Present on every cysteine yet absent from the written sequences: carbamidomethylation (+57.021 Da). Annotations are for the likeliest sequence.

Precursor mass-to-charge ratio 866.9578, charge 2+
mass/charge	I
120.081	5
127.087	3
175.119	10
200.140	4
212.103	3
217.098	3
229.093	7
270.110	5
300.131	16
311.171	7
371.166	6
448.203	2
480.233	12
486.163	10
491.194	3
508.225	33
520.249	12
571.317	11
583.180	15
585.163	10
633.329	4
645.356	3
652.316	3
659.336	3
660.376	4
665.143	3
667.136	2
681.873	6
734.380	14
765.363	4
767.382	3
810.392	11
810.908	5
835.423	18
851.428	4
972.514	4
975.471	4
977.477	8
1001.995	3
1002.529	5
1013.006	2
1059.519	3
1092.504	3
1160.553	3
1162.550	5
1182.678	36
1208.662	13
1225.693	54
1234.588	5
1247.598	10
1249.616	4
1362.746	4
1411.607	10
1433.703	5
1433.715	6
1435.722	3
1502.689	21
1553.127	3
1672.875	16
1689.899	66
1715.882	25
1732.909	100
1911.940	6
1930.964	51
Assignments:
175.119 y1 +R
645.356 y5
1225.693 y10
1362.746 y11 +H
681.873 y11++
229.093 b2 +NN
300.131 b3 +A
371.166 b4 +A
508.225 b5 +H
975.471 b9
571.317 y4-NH3
1208.662 y10-NH3
491.194 b5-NH3
480.233 a5
1732.909 precursor
Rank 1: NNAAHPIEQIGEK(carb)LR
Probability correct: 80%
Could also be: nothing close
Neutral mass: 1731.901 Da

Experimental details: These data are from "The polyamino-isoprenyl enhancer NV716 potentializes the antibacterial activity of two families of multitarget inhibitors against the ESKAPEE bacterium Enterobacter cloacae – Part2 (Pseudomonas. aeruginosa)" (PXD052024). In terms of species, the sample is from Pseudomonas aeruginosa BWHPSA046. Conditions of this sample: strain: PAO1; material: total cell lysate; extract: streptavidin enrichment of desthiobiotin-clicked proteins. Digest: trypsin. The data come from Q Exactive Plus. Processing: isotope clusters collapsed and converted to charge 1; other peaks left as measured.